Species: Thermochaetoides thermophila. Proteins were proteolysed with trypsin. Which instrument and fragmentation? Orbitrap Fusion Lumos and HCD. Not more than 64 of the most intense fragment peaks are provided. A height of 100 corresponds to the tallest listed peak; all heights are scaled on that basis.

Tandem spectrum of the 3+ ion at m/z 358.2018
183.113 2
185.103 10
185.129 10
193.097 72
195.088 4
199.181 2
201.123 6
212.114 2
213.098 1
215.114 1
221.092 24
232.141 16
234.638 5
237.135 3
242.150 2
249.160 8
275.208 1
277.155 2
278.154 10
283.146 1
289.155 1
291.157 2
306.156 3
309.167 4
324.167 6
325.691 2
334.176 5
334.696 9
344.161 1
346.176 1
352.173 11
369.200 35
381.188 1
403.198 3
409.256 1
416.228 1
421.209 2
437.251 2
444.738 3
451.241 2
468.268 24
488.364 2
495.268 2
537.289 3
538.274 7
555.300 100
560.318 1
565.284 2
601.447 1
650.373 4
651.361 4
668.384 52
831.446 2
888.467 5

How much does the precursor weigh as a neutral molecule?
With 1.00728 as the proton mass, (m/z − 1.00728) × 3 = 1071.584 Da.

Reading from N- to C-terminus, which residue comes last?
Arginine [R].

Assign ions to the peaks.
- y2, 232.141
- y3, 369.200
- y3++, 185.103
- y4, 468.268
- y4++, 234.638
- y5, 555.300
- y5++, 278.154
- y6, 668.384
- y6++, 334.696
- y7, 831.446
- y7++, 416.228
- y8, 888.467
- y8++, 444.738
- b2, 185.129
- b3, 242.150
- y2-NH3, 215.114
- y3-NH3, 352.173
- y4-NH3, 451.241
- y5-H2O, 537.289
- y5-NH3, 538.274
- y6-H2O, 650.373
- y6-NH3, 651.361
- y6-H2O++, 325.691
- int LS-H2O, 183.113
- int GY-CO, 193.097
- int HG, 195.088
- int LS, 201.123
- int GY, 221.092
- int VH, 237.135
- int YL-CO, 249.160
- int YL, 277.155
- int SVH-H2O, 306.156
- int SVH, 324.167
- int LGY, 334.176
- int SVHG, 381.188
- int GYLS, 421.209
- int LSVH, 437.251

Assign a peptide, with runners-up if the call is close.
{"ALGYLSVHGR": "very strong, 99%"}

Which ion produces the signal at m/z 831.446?
The signal at m/z 831.446 corresponds to y7, namely the last 7 residues (YLSVHGR), charge 1+.

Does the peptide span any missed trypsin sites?
Zero.

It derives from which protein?
Autophagy-related protein 6 (CTHT_0054680, G0SBT1, Chaetomium thermophilum), residues 179 to 188.